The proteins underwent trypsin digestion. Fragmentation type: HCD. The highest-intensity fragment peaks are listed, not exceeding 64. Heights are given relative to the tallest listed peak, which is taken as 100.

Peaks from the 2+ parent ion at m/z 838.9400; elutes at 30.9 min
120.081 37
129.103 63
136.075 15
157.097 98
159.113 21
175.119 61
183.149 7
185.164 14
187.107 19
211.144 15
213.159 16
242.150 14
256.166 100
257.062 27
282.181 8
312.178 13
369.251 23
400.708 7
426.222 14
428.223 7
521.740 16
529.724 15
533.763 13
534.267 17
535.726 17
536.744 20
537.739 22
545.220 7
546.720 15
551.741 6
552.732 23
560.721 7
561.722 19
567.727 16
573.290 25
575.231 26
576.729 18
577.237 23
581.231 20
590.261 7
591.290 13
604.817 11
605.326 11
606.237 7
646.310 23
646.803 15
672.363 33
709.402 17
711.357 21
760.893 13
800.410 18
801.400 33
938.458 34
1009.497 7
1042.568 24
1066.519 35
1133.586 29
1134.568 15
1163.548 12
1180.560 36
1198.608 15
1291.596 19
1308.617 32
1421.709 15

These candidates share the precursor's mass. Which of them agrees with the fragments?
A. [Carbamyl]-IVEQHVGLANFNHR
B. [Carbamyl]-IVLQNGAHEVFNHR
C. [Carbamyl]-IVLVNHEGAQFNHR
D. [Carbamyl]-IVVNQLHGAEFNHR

Select B ([Carbamyl]-IVLQNGAHEVFNHR).

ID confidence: 90%
What each peak is: 175.119 y(1), 312.178 y(2), 426.222 y(3), 573.290 y(4), 672.363 y(5), 801.400 y(6), 938.458 y(7), 1009.497 y(8), 1066.519 y(9), 533.763 y(9)++, 1180.560 y(10), 1308.617 y(11), 1421.709 y(12), 711.357 y(12)++, 760.893 y(13)++, 157.097 b(1), 256.166 b(2), 369.251 b(3), 1291.596 y(11)-NH3, 129.103 a(1), 185.164 int(VL-CO), 213.159 int(VL), 242.150 int(LQ), 120.081 immonium F, 534.267 y(9)++ isotope